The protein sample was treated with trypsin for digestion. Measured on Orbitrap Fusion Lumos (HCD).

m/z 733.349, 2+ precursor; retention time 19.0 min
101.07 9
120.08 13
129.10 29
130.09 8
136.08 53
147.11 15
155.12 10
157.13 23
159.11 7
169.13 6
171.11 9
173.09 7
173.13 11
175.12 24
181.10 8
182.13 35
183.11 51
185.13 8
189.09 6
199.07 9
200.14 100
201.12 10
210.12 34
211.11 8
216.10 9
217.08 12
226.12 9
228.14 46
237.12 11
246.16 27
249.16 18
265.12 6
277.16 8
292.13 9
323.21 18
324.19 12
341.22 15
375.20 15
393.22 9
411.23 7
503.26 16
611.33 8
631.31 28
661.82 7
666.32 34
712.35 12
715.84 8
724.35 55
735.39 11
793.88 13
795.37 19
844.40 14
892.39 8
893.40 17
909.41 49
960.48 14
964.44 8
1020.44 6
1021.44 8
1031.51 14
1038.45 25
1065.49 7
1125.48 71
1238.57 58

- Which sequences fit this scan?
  {"QVLSENEYQEAR": 0.99}

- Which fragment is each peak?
  a1 101.07 | Imm-Y 136.08 | internal-LS-CO 173.13 | y1 175.12 | internal-LS-H2O 183.11 | internal-SE-CO 189.09 | internal-SE-H2O 199.07 | a2 200.14 | internal-LS 201.12 | b2-H2O 210.12 | b2-NH3 211.11 | internal-SE 217.08 | b2 228.14 | y2 246.16 | internal-YQ 292.13 | b3-H2O 323.21 | b3-NH3 324.19 | b3 341.22 | y3 375.20 | b4-NH3 411.23 | y4 503.26 | y5 666.32 | parent-H2O++ 724.35 | y6 795.37 | y7-NH3 892.39 | y7 909.41 | y8-H2O 1020.44 | y8-H2O iso1 1021.44 | y8 1038.45 | y9 1125.48 | y10 1238.57

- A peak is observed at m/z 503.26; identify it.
  Ion: y4. m/z: 503.26. Corresponds to the last 4 residues (QEAR), charge 1+.

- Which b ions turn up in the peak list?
  b2 and b3.